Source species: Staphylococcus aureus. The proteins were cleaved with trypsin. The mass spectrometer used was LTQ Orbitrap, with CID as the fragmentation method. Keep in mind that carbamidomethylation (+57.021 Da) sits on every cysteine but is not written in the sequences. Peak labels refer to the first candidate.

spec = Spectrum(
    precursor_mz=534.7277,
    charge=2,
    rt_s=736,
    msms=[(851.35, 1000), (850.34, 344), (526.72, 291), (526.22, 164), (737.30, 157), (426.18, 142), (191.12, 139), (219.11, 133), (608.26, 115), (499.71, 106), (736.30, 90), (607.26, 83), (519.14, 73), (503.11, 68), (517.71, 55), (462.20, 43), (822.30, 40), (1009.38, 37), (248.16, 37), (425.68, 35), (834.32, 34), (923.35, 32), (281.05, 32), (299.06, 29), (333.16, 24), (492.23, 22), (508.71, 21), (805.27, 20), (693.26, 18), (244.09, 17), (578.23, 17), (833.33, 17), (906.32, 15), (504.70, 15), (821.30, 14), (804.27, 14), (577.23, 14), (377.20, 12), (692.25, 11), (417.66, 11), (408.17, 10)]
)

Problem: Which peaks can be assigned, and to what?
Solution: 191.12 -> a2, 219.11 -> b2, 248.16 -> y2, 333.16 -> b3, 377.20 -> y3, 425.68 -> y7++, 462.20 -> b4, 492.23 -> y4, 577.23 -> b5, 607.26 -> y5, 692.25 -> b6, 736.30 -> y6, 804.27 -> b7-NH3, 821.30 -> b7, 850.34 -> y7

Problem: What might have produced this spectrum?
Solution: AFNEDDETK
Match probability: 0.99